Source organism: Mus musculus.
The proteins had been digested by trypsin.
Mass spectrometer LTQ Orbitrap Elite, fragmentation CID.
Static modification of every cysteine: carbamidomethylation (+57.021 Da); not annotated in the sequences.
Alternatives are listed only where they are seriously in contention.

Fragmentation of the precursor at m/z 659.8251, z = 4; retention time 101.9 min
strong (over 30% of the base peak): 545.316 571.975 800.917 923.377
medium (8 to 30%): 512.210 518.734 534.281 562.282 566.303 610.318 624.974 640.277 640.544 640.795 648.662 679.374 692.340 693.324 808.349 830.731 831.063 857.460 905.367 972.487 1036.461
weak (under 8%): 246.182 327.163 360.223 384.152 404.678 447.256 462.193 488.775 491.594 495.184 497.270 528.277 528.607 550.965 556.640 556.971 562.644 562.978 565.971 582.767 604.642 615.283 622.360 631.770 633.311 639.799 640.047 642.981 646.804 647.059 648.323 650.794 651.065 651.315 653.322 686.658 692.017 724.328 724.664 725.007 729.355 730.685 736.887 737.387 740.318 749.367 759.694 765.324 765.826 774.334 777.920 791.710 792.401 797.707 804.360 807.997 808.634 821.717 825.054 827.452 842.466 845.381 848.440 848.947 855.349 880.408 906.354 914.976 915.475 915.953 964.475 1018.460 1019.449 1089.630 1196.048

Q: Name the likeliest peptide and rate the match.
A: {"LMRHDPLLIPGNDQIDN(deam)MDSNVK": "99%"}

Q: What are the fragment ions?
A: 246.182 is y2, 360.223 is y3, 447.256 is y4, 562.282 is y5, 693.324 is y6, 808.349 is y7, 404.678 is y7(2+), 923.377 is y8, 462.193 is y8(2+), 1036.461 is y9, 518.734 is y9(2+), 582.767 is y10(2+), 640.277 is y11(2+), 774.334 is y14(2+), 653.322 is b5, 327.163 is b5(2+), 488.775 is b8(2+), 1089.630 is b9, 545.316 is b9(2+), 679.374 is b12(2+), 736.887 is b13(2+), 491.594 is b13(3+), 800.917 is b14(2+), 534.281 is b14(3+), 857.460 is b15(2+), 571.975 is b15(3+), 914.976 is b16(2+), 610.318 is b16(3+), 972.487 is b17(2+), 648.662 is b17(3+), 692.340 is b18(3+), 730.685 is b19(3+), 759.694 is b20(3+), 1196.048 is b21(2+), 797.707 is b21(3+), 830.731 is b22(3+), 905.367 is y8-H2O, 906.354 is y8-NH3, 1018.460 is y9-H2O, 631.770 is y11-NH3(2+), 765.324 is y14-H2O(2+), 765.826 is y14-NH3(2+), 792.401 is b14-NH3(2+), 848.947 is b15-NH3(2+), 384.152 is int. PGND, 512.210 is int. PGNDQ, 737.387 is b13(2+)+i, 831.063 is b22(3+)+i, 915.475 is b16(2+)+i

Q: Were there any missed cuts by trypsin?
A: Yes, 1; the enzyme did not cut after R3.

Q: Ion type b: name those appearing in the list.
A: b5, b8, b9, b12, b13, b14, b15, b16, b17, b18, b19, b20, b21 and b22.

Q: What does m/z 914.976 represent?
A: The ion at m/z 914.976 is b16(2+), corresponding to the first 16 residues (LMRHDPLLIPGNDQID), charge 2+.

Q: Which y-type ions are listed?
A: y2, y3, y4, y5, y6, y7, y8, y9, y10, y11 and y14.